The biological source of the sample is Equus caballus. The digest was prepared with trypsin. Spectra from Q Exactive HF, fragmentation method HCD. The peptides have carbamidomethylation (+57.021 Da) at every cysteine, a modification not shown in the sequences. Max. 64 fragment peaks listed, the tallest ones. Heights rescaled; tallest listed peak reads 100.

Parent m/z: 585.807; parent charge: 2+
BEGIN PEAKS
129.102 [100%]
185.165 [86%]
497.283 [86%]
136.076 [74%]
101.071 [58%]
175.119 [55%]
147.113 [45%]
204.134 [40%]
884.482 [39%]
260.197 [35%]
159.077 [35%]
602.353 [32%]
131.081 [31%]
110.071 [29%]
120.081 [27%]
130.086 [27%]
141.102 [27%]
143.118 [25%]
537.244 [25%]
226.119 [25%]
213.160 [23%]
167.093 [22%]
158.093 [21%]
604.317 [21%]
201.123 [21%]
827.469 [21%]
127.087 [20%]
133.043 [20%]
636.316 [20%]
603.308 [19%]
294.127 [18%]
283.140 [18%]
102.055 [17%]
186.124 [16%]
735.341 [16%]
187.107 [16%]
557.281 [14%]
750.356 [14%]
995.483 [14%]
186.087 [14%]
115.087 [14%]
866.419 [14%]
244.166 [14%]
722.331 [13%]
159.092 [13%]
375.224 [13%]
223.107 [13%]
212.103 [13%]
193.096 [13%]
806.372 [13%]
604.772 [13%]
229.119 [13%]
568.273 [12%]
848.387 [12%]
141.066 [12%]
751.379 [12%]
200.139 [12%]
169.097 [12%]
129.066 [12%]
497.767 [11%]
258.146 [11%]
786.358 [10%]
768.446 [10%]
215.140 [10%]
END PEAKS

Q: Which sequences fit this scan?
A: SAQGPQGAVDLK
Conf.: 0.99

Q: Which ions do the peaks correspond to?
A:
129.102: y1-H2O
101.071: imm(Q)
147.113: y1
884.482: y9
260.197: y2
159.077: b2
602.353: y6
131.081: a2
130.086: y1-NH3
827.469: y8
375.224: y3
141.066: b2-H2O
497.767: y10-H2O++

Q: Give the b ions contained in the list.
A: b2.

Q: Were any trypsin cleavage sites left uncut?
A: None.